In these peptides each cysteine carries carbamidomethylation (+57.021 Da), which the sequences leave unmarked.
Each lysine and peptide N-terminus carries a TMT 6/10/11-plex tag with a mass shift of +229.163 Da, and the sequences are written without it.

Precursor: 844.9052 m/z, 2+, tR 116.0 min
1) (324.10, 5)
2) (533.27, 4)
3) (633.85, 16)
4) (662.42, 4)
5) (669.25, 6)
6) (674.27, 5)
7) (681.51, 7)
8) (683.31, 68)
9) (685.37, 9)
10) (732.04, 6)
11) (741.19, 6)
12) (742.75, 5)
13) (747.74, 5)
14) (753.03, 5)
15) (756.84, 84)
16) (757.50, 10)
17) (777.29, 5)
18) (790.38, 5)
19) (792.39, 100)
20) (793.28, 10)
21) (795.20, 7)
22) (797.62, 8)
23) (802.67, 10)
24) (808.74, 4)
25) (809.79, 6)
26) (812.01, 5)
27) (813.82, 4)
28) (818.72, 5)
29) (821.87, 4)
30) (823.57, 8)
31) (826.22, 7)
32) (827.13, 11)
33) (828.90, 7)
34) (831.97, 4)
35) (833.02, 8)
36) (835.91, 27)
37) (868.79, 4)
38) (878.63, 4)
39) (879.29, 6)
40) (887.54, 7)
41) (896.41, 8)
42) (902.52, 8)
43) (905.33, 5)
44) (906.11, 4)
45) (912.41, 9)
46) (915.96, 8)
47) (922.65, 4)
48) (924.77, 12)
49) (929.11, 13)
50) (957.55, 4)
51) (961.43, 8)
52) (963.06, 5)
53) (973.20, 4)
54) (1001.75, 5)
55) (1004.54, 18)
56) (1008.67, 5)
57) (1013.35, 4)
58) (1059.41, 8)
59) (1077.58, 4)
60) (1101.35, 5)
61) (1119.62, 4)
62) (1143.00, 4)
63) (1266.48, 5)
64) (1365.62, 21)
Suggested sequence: FGVEQDVDM(+15.99)VFAS (strong, 90%)
Formula: C72[13C]4H114N15[15N]O25S
Theoretical neutral mass: 1687.7966 Da
Precursor error: -0.5 ppm
Matched intensity: 16%
Bond coverage: 8 of 12
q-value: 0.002
Protein's organism: Homo sapiens
Precursor neutral mass: 1687.796 Da
Residues the ladder does not order: F1-V3, F11-S13
Ion assignments: 324.10 y3 +FAS | 685.37 y6 +DM(+15.99)V | 533.27 b3 +FGV | 662.42 b4 +E | 790.38 b5 +Q | 905.33 b6 +D | 1004.54 b7 +V | 1119.62 b8 +D | 1266.48 b9 +M(+15.99) | 1365.62 b10 +V | 887.54 b6-H2O | 835.91 parent-H2O++

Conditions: Organism(s): Homo sapiens. Sample details: fraction: 18. The proteins underwent trypsin digestion. Instrument = Orbitrap Fusion Lumos; fragmentation = CID. MS2 resolution: low (0.5 m/z tolerance).